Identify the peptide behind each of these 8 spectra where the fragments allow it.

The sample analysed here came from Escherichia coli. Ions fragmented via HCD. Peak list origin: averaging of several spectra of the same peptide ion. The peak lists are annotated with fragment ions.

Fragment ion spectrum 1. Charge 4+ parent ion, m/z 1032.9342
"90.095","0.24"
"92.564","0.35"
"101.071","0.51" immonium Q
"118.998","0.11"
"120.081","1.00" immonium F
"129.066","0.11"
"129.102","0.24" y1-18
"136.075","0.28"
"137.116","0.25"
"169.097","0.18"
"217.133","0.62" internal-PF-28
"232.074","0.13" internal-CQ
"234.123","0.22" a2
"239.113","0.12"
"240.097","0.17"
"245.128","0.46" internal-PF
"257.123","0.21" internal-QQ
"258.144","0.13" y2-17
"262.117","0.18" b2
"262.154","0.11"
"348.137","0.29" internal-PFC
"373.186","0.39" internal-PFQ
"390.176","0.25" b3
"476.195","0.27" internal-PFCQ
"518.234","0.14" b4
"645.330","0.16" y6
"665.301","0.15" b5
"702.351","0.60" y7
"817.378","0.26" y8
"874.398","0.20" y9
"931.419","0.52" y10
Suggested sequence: NFQQFFGDDSPFCQEGSPFQSSPFCQGGQGGN[Deamidated]GGGQQQK
Est. probability: 60%
Alternatives: something unlisted, 40%

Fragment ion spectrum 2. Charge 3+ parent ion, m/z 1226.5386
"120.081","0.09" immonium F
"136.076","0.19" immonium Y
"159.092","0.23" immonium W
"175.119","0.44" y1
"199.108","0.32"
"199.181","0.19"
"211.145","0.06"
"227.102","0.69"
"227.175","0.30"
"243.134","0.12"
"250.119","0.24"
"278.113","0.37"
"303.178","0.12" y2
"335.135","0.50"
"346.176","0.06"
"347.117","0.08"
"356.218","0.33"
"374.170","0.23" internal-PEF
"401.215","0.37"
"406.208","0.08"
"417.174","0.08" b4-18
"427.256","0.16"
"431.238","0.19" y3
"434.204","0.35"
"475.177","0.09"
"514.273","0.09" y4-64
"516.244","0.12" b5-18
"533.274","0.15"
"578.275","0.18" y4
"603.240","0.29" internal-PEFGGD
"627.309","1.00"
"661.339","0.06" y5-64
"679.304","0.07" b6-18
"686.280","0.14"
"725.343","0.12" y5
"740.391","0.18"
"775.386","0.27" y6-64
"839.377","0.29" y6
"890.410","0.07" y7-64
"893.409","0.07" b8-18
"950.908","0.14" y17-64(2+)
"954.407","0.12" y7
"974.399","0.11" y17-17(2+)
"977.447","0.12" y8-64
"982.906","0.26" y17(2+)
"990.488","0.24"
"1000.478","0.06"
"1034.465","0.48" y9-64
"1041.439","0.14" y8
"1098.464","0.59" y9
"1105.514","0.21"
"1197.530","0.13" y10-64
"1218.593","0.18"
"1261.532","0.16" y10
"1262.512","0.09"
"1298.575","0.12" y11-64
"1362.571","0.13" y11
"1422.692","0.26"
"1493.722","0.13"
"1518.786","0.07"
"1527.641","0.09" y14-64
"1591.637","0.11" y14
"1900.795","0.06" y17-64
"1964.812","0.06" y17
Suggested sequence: N[Deamidated]YGVVYDVTSWTDVLPEFGGDTYGSDNFM[Oxidation]QQR
Est. probability: 90%

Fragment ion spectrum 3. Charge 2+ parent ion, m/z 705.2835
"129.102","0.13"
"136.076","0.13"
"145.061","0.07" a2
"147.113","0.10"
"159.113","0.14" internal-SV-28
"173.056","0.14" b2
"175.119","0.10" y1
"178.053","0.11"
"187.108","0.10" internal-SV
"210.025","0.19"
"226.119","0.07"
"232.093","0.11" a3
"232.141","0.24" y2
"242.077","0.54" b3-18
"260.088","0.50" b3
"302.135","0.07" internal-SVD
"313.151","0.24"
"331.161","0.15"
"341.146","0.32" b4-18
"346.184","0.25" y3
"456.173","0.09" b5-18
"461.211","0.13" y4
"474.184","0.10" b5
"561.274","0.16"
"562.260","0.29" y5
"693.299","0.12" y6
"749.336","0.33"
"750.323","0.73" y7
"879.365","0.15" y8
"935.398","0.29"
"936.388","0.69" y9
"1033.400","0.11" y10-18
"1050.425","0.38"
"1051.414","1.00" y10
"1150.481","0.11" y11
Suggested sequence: N[Deamidated]GSVDGEGMTN[Deamidated]NGR
Est. probability: 55%
Alternatives: N[Deamidated]GSVDGEGMTNN[Deamidated]GR, 45%

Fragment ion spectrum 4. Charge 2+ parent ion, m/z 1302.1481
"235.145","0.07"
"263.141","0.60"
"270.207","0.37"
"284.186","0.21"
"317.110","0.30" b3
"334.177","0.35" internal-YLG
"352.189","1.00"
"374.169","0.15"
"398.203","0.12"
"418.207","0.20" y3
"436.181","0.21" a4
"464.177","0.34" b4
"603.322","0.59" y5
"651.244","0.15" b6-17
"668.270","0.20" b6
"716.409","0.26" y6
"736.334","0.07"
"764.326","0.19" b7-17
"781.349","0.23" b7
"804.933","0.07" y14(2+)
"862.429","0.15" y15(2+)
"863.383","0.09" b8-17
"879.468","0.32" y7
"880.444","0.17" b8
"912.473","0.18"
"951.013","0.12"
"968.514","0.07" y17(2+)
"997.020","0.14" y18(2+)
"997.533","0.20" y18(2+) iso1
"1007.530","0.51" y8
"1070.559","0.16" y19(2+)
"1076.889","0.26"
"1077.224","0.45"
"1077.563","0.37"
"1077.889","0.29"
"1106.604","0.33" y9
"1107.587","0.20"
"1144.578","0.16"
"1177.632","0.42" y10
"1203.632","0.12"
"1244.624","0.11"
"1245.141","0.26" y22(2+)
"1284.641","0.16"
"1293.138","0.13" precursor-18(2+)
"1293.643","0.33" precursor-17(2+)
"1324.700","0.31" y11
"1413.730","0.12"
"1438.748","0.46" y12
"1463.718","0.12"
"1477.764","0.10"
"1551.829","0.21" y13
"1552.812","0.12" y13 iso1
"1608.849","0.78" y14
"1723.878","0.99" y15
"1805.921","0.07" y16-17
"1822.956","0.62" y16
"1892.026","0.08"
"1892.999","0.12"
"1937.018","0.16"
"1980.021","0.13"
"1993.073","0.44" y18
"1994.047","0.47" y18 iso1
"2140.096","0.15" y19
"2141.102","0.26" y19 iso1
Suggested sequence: NSN[Deamidated]FFGLVDGLNFAVQYLGKNER
Est. probability: 70%
Alternatives: N[Deamidated]SNFFGLVDGLNFAVQYLGKNER, 25%

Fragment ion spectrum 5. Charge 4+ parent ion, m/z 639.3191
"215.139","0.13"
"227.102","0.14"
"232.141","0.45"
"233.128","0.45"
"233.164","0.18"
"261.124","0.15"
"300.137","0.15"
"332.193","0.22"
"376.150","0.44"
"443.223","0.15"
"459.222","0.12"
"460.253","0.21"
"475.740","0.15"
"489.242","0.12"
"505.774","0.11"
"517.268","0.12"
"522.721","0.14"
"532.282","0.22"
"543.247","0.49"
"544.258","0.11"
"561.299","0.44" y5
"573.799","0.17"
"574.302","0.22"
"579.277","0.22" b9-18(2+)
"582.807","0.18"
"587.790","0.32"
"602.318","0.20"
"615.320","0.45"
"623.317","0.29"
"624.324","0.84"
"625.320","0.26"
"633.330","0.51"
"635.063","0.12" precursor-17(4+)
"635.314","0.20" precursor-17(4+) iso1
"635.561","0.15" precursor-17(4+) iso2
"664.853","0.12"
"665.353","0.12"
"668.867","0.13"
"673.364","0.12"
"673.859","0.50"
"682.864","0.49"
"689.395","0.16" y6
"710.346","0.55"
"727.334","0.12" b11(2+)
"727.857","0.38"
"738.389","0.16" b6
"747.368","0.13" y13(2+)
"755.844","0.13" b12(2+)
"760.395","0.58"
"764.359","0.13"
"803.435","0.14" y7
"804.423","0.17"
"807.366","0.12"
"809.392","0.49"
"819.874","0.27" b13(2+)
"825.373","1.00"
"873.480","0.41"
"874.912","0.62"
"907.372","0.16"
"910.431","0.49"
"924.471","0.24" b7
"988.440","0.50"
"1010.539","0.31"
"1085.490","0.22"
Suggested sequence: NQRPELWHNYN[Deamidated]GQINKGESIR
Est. probability: 65%
Alternatives: NQRPELWHN[Deamidated]YNGQINKGESIR, 25%

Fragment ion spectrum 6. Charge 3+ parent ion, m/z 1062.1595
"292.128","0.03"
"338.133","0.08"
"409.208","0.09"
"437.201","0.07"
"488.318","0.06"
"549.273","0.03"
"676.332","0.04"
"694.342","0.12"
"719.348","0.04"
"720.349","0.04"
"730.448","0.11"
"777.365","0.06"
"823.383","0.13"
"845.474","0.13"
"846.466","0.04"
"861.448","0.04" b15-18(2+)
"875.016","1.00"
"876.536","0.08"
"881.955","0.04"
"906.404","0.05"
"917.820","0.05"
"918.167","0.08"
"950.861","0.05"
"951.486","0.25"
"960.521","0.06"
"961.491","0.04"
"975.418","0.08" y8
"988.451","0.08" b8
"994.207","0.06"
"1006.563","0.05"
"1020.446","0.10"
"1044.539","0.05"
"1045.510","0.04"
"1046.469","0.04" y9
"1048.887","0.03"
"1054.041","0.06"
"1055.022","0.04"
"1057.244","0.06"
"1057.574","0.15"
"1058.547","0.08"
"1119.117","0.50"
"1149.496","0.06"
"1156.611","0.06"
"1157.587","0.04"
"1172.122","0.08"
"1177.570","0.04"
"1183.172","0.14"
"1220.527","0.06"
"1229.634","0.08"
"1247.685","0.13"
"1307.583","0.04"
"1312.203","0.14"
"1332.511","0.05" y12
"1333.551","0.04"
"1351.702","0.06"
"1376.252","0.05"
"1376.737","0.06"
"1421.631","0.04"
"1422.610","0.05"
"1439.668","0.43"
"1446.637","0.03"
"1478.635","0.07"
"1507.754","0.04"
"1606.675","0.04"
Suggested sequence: NFFDHVDIPAENINLLN[Deamidated]GNAPDIDAEC[Carbamidomethyl]R
Est. probability: 45%
Alternatives: NFFDHVDIPAENINLLNGN[Deamidated]APDIDAEC[Carbamidomethyl]R, 10%; IDVDEGASGAMVGFNVHFHSLASASITAM[Oxidation]FS, 5%; something unlisted, 40%

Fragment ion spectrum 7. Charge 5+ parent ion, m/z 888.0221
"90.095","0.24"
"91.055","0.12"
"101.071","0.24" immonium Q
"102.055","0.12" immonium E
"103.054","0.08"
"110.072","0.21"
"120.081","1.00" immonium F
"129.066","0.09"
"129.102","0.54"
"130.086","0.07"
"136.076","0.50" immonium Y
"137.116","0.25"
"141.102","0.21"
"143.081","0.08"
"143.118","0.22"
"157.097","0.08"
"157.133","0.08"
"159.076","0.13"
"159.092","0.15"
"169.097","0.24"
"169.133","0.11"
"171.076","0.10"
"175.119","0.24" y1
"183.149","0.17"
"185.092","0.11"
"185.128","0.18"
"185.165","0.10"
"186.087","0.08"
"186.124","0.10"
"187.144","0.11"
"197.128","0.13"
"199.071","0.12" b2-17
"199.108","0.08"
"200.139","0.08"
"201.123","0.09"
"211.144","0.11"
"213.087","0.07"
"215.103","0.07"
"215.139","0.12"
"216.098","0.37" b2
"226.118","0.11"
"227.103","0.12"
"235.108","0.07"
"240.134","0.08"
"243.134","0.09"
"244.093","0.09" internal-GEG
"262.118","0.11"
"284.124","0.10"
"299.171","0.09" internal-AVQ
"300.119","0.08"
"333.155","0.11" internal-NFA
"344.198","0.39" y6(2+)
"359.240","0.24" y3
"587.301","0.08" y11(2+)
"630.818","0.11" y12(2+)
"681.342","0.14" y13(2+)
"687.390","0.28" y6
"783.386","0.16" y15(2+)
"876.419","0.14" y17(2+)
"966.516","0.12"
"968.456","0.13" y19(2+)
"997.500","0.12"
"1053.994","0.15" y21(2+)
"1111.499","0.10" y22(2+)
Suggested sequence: NTDFFGLVDGLNFAVQYQGKN[Deamidated]GNPSGEGFTSGVTNN[Deamidated]GRDALR
Est. probability: 80%
Alternatives: something unlisted, 20%

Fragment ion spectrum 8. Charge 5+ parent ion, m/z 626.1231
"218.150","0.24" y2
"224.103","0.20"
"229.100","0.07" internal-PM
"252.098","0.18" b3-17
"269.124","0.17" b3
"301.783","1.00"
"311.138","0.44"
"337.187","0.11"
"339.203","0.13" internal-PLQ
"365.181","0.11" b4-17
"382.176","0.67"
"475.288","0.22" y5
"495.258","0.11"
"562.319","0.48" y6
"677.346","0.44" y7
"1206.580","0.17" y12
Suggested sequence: NGPLQAMLVAHDGPVLGLHPMFGPDSGSLAK
Est. probability: 60%
Alternatives: something unlisted, 40%